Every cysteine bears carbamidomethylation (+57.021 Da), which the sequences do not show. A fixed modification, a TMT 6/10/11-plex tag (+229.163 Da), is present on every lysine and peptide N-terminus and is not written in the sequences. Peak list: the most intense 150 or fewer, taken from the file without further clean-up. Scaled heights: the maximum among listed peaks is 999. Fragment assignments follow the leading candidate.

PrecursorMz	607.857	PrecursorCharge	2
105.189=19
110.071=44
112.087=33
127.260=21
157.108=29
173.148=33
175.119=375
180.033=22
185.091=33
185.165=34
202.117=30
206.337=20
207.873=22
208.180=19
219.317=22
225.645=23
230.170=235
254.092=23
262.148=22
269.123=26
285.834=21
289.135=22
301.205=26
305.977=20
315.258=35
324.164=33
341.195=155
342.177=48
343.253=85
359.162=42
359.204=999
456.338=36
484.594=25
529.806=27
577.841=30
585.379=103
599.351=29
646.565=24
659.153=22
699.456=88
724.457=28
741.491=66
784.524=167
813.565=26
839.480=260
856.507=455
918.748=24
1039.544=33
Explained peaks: 175.119 is y1 +R, 262.148 is y2 +S, 359.204 is y3 +P, 343.253 is b1 +L, 456.338 is b2 +L, 585.379 is b3 +E, 856.507 is b5 +RD, 157.108 is y1-H2O, 341.195 is y3-H2O, 342.177 is y3-NH3, 724.457 is b4-NH3, 839.480 is b5-NH3, 315.258 is a1, 185.091 is int(PS), 112.087 is imm(R-NH3), 230.170 is cleaved tag
Call: LLERDPSR 99%
Modifications: only the fixed ones
Elemental formula: C49[13C]4H92N15[15N]O16
Matched intensity: 73%
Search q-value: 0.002
From protein: Serine/threonine-protein kinase ULK3 (ULK3, Q6PHR2)
Protein positions: 250-257
Protein's organism: Homo sapiens
Observed mass: 1213.699 Da
Stretches of unproven order: R4-D5

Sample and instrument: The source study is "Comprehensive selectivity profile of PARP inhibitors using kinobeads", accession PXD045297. Sample: Homo sapiens. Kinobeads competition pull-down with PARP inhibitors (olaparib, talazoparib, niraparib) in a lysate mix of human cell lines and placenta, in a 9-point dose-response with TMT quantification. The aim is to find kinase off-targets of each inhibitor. Conditions of this sample: material: lysate mix of HEK293, K-562, HepG2 cells and placenta; method: kinobeads pull-down, TMT labelled. Peptides were produced with trypsin as the protease.